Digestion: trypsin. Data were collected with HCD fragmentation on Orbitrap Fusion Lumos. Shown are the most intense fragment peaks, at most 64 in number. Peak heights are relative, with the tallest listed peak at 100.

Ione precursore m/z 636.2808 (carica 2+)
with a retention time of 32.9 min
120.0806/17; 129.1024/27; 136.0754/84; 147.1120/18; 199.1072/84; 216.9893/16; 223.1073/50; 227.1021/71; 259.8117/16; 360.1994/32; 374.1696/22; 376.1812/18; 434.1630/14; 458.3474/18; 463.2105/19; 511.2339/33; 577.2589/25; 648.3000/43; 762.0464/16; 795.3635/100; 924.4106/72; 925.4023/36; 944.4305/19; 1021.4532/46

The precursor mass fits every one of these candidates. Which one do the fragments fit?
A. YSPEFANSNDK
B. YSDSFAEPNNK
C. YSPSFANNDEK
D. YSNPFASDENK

A = YSPEFANSNDK. Compare the matched b and y ions: 9 for A, 3 for B, 4 for C and 3 for D.

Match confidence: 99%
Assigned peaks: 120.0806 is imm F; 129.1024 is y1-H2O; 136.0754 is imm Y; 147.1120 is y1; 199.1072 is internal PE-CO; 223.1073 is a2; 227.1021 is internal PE; 374.1696 is internal PEF; 376.1812 is y3; 463.2105 is y4; 511.2339 is y9++; 577.2589 is y5; 648.3000 is y6; 795.3635 is y7; 924.4106 is y8; 1021.4532 is y9